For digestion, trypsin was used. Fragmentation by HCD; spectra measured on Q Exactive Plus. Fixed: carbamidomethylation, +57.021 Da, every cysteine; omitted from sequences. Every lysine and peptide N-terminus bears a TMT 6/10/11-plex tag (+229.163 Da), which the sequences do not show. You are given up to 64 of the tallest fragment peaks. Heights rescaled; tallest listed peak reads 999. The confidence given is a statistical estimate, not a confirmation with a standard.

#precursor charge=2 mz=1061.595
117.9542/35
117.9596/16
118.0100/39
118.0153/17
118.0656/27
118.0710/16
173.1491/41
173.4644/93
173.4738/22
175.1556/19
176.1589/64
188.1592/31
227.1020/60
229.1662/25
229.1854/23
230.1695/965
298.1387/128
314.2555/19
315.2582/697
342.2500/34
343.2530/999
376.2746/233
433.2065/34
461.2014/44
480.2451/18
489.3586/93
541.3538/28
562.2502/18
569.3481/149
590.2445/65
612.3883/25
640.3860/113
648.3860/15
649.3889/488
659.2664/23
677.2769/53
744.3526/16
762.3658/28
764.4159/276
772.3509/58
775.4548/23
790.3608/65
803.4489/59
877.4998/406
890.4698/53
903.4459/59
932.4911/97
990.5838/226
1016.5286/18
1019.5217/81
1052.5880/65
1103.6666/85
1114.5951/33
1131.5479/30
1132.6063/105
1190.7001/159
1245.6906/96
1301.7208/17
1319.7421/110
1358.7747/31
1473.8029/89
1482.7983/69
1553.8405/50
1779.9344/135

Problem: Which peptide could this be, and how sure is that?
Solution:
1) IPEAYESLILDCLK, probability 99%

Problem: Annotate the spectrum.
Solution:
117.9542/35 ?
117.9596/16 ?
118.0100/39 ?
118.0153/17 ?
118.0656/27 ?
118.0710/16 ?
173.1491/41 ?
173.4644/93 ?
173.4738/22 ?
175.1556/19 ?
176.1589/64 ?
188.1592/31 ?
227.1020/60 internal PE
229.1662/25 ?
229.1854/23 ?
230.1695/965 whole tag
298.1387/128 internal PEA
314.2555/19 ?
315.2582/697 a1
342.2500/34 ?
343.2530/999 b1
376.2746/233 y1
433.2065/34 ?
461.2014/44 internal PEAY
480.2451/18 ?
489.3586/93 y2
541.3538/28 a3
562.2502/18 ?
569.3481/149 b3
590.2445/65 internal PEAYE
612.3883/25 a4
640.3860/113 b4
648.3860/15 ?
649.3889/488 y3
659.2664/23 ?
677.2769/53 internal PEAYES
744.3526/16 ?
762.3658/28 ?
764.4159/276 y4
772.3509/58 ?
775.4548/23 a5
790.3608/65 ?
803.4489/59 b5
877.4998/406 y5
890.4698/53 y13++
903.4459/59 ?
932.4911/97 b6
990.5838/226 y6
1016.5286/18 ?
1019.5217/81 b7
1052.5880/65 prec-H2O++
1103.6666/85 y7
1114.5951/33 b8-H2O
1131.5479/30 ?
1132.6063/105 b8
1190.7001/159 y8
1245.6906/96 b9
1301.7208/17 y9-H2O
1319.7421/110 y9
1358.7747/31 b10
1473.8029/89 b11
1482.7983/69 y10
1553.8405/50 y11
1779.9344/135 y13

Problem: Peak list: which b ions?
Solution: b1, b3, b4, b5, b6, b7, b8, b9, b10 and b11.

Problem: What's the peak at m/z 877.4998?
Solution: Ion: y5. m/z: 877.4998. Corresponds to the last 5 residues (LDCLK), charge 1+.